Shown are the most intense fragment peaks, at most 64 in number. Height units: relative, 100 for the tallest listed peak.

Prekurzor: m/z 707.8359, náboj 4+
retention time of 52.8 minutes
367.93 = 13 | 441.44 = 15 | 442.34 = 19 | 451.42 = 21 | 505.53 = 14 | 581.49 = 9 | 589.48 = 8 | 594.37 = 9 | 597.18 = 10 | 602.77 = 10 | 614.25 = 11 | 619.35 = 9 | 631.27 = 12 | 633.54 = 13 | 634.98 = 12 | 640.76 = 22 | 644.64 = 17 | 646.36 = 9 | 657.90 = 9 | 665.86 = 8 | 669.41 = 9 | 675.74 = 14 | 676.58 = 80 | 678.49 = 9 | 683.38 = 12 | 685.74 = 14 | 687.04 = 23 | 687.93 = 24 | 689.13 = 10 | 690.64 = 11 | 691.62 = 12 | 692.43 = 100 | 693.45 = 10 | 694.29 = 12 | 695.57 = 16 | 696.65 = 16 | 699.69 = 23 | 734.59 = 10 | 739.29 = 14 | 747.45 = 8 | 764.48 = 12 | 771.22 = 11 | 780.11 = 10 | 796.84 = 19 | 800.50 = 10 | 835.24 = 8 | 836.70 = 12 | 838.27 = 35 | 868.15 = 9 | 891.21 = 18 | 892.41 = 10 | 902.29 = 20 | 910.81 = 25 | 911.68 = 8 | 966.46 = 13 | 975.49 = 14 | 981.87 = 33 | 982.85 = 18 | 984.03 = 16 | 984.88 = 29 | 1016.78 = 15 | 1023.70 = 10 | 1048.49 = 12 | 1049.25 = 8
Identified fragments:
619.35: y4
747.45: y5 +Q
442.34: b1 +[TMTpro]-H
367.93: b3^2 +YE
441.44: b4^2 +M[Oxidation]
505.53: b5^2 +Q
633.54: b7^2 +QQ
835.24: b10^2 +QFQ
ID: [TMTpro]-HYEM[Oxidation]QQQQFQHLYQEWER (0.99)
Modifications: a TMTpro tag on the N-terminus and oxidation on M4 | Formula: C120[13C]7H179N33[15N]2O37S | Calculated mass: 2827.3097 Da | Intensity explained: 9%

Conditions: The analysed material came from Homo sapiens. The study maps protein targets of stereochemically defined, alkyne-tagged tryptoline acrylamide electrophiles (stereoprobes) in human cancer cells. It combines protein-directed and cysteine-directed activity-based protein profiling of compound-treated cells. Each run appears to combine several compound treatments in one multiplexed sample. Conditions of this sample: strain: Ramos; material: cells. The digesting enzyme was trypsin. Fragmented by CID. Expect fragment mass errors of up to 0.5 m/z.